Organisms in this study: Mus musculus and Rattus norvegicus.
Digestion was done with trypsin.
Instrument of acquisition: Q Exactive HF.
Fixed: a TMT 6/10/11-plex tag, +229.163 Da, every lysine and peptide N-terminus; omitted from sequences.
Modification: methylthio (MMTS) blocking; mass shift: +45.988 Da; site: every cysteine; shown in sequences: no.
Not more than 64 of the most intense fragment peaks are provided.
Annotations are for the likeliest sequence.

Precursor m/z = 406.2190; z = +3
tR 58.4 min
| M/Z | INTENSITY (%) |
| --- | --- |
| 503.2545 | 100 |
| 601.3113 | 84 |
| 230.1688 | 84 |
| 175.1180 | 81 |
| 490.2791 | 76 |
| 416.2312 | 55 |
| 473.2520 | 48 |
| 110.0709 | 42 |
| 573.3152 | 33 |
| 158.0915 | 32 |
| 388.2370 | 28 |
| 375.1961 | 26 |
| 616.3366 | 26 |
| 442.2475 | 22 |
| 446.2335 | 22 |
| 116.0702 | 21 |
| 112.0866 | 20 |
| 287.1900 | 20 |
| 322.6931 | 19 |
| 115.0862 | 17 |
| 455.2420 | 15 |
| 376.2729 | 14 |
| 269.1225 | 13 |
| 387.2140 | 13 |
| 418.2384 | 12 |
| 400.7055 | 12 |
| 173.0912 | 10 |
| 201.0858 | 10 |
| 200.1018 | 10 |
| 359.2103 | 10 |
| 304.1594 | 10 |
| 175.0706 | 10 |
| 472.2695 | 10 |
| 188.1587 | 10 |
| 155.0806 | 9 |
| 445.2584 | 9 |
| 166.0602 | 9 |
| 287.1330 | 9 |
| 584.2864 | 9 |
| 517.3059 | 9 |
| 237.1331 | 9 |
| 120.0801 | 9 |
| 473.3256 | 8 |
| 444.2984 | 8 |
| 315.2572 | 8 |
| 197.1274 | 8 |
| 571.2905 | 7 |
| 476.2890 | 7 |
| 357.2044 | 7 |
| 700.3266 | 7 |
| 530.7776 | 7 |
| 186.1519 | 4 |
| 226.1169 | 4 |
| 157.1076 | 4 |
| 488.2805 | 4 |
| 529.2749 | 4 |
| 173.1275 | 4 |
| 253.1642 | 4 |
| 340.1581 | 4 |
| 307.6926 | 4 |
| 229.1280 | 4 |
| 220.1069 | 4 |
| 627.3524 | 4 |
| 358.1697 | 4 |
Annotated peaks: 175.1180 y1 +R, 304.1594 y2 +E, 375.1961 y3 +A, 446.2335 y4 +A, 503.2545 y5 +G, 616.3366 y6 +L, 287.1900 b1 +G, 416.2312 b2 +E, 473.2520 b3 +G, 601.3113 b4 +Q, 157.1076 y1-H2O, 158.0915 y1-NH3, 287.1330 y2-NH3, 358.1697 y3-NH3, 455.2420 b3-H2O, 584.2864 b4-NH3, 388.2370 a2, 445.2584 a3, 573.3152 a4, 173.0912 internal AE-CO, 200.1018 internal GAA, 201.0858 internal AE, 112.0866 imm. R-NH3, 230.1688 cleaved tag
Matches:
  GEGQLGAAER (0.99)
Elemental formula: C47[13C]4H86N15[15N]O18 | Calculated monoisotopic mass: 1215.6411 Da | Intensity explained: 62% | Bonds covered: 9 of 9 | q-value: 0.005 | Species: Rattus norvegicus | Order taken from the database: none